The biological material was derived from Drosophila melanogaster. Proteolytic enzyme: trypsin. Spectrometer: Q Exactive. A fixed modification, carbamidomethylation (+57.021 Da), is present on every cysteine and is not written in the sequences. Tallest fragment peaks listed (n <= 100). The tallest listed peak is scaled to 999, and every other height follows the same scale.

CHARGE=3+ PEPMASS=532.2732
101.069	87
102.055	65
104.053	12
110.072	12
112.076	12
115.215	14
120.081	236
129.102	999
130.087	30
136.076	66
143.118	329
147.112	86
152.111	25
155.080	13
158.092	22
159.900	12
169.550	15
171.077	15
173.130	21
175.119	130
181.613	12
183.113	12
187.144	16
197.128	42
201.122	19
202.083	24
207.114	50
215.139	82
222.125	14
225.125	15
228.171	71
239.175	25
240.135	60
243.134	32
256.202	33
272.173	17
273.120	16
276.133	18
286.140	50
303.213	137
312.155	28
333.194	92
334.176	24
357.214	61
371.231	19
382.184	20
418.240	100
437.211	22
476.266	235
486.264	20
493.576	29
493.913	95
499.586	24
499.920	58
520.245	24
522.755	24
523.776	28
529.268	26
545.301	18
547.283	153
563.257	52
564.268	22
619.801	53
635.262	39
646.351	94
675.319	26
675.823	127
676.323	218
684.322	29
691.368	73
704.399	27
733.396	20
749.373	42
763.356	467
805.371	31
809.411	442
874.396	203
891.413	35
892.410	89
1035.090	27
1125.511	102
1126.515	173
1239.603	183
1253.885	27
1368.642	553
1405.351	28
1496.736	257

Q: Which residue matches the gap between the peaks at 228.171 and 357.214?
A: Gap: 129.043 | Match: glutamate (E) | Residue mass: 129.043

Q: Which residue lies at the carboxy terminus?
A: K = lysine.

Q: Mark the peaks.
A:
m/z 147.112: y1 +K
m/z 303.213: y2 +R
m/z 152.111: y2 2+
m/z 418.240: y3 +D
m/z 547.283: y4 +E
m/z 676.323: y5 +E
m/z 763.356: y6 +S
m/z 382.184: y6 2+
m/z 891.413: y7 +Q
m/z 1125.511: y9 +SF
m/z 563.257: y9 2+
m/z 619.801: y10 2+ +L
m/z 684.322: y11 2+ +E
m/z 228.171: b2 +VK
m/z 357.214: b3 +E
m/z 704.399: b6 +LSF
m/z 129.102: y1-H2O
m/z 130.087: y1-NH3
m/z 529.268: y4-H2O
m/z 874.396: y7-NH3
m/z 437.211: y7-H2O 2+
m/z 675.319: y11-H2O 2+
m/z 675.823: y11-NH3 2+
m/z 371.231: int KEL
m/z 101.069: Q immonium
m/z 102.055: E immonium
m/z 120.081: F immonium

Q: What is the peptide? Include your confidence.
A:
1. VKELSFQSEEDRK	high